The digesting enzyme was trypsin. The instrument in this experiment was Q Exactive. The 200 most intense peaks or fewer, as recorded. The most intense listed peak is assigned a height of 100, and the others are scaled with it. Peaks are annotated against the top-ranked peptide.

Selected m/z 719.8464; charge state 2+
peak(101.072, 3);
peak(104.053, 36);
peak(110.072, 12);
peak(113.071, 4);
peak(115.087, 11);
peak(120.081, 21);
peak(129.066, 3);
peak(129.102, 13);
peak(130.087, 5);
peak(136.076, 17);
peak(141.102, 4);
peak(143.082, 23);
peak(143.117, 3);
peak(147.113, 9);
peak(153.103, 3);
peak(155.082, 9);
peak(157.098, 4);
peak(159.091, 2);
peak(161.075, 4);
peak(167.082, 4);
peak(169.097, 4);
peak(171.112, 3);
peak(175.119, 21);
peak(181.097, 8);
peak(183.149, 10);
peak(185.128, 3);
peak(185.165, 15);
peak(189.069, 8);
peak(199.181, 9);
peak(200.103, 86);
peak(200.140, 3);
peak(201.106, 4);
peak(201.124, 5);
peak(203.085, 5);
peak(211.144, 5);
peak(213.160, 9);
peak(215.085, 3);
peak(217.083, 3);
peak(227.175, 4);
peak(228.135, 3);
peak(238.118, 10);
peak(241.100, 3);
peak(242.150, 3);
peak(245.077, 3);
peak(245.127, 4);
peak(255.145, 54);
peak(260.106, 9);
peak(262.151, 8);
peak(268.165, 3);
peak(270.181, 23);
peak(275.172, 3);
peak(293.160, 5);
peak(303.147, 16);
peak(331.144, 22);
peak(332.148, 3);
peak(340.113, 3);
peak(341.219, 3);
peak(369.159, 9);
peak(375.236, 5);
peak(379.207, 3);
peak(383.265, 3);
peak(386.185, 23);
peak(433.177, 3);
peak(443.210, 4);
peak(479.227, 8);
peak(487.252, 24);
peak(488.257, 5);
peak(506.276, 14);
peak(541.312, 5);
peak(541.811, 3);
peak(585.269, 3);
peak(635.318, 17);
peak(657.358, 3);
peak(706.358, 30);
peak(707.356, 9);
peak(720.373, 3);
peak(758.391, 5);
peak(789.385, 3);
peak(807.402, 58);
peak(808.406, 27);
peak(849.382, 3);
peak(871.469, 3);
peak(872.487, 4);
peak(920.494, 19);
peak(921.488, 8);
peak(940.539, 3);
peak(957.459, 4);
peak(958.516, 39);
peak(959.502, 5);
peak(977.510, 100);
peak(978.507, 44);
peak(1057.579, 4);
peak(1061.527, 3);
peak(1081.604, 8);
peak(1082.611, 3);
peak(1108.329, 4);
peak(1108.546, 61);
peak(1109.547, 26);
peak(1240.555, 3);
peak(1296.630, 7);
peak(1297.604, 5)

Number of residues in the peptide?
A total of 14 residues.

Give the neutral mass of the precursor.
1437.678 Da = 2 × (m/z − 1.00728).

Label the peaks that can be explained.
175.119 (y1); 262.151 (y2); 375.236 (y3); 506.276 (y4); 635.318 (y5); 706.358 (y6); 807.402 (y7); 920.494 (y8); 977.510 (y9); 1108.546 (y10); 143.082 (b2); 200.103 (b3); 331.144 (b4); 245.127 (y2-NH3); 959.502 (y9-H2O); 115.087 (a2); 303.147 (a4); 101.072 (internal AG-CO); 129.066 (internal AG); 143.117 (internal GL-CO); 161.075 (internal GM-CO); 171.112 (internal GL); 189.069 (internal GM); 201.124 (internal LS); 260.106 (internal AGM); 433.177 (internal TAEM); 104.053 (imm M); 201.106 (b3 isotope); 332.148 (b4 isotope); 707.356 (y6 isotope); 808.406 (y7 isotope); 978.507 (y9 isotope); 1109.547 (y10 isotope)

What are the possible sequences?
{"AAGMMGLTAEMLSR": 0.99}

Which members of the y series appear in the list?
y1, y2, y3, y4, y5, y6, y7, y8, y9 and y10.